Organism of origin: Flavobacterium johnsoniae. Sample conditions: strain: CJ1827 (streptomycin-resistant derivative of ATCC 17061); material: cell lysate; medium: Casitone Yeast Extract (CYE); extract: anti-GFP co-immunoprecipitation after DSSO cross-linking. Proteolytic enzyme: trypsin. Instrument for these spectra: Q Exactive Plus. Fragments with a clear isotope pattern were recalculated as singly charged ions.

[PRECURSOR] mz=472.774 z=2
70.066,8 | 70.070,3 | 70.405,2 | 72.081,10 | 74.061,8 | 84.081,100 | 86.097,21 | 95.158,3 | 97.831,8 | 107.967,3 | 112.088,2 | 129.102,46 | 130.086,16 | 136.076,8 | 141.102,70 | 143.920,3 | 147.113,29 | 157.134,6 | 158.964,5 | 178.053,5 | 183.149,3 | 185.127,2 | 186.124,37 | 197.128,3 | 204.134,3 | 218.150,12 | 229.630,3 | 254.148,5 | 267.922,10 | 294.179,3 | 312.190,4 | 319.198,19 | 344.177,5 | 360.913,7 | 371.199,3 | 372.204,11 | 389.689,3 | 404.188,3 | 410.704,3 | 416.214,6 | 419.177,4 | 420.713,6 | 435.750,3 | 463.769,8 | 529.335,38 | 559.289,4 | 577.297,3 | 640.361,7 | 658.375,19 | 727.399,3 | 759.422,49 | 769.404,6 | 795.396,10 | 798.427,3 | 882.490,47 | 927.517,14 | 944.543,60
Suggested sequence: K(+57.02)TEPITAK
Confidence in the match: 0.60
Could also be: (+57.02)-KTEPITAK (0.30)
The fragments leave the site open.
Observed mass: 943.533 Da
Identified fragments (top candidate): 84.081 is K-NH3 immonium; 944.543 is p; 759.422 is y7; 129.102 is y1-H2O; 529.335 is y5; 147.113 is y1; 86.097 is L/I immonium; 658.375 is y6; 319.198 is y3; 130.086 is y1-NH3; 218.150 is y2; 463.769 is p-H2O^2; 74.061 is T immonium; 70.066 is P immonium; 640.361 is y6-H2O; 416.214 is b3; 312.190 is PIT internal; 294.179 is PIT-H2O internal; 798.427 is b7; 727.399 is b6